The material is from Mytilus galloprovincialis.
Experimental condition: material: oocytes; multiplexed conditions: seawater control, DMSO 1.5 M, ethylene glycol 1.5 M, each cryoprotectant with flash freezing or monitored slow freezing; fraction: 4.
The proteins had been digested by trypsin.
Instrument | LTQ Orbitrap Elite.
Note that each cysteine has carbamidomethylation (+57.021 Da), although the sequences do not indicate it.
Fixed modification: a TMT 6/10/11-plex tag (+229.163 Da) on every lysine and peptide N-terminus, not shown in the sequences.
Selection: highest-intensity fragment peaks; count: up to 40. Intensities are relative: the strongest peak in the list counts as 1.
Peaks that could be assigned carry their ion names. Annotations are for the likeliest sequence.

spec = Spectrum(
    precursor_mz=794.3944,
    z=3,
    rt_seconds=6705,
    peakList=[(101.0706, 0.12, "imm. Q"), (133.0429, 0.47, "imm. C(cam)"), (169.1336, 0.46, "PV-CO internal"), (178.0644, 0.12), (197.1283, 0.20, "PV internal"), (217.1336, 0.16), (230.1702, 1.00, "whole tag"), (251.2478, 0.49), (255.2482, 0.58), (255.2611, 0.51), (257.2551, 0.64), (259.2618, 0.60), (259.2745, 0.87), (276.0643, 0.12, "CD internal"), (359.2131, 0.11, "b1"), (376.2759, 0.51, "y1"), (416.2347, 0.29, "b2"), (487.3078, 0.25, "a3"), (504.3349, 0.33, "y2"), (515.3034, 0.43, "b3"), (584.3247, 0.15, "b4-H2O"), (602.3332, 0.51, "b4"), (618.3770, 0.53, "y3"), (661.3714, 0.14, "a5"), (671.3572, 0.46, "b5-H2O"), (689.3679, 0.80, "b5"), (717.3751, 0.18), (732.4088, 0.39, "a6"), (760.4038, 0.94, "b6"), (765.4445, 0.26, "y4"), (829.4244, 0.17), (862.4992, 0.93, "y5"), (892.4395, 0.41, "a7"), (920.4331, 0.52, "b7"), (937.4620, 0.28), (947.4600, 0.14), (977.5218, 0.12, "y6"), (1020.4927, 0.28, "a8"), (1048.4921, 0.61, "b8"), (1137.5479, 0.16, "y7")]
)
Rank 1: EGVSSACQPVCDPFNQK
Probability correct: 99%
PTMs: only the fixed ones
Elemental formula: C95[13C]8H163N25[15N]2O33S2
Error: +2.4 ppm
Protein match: Uncharacterized protein (MGAL_10B022346, A0A8B6ETT5)
Protein positions: 154-170
Protein's organism: Mytilus galloprovincialis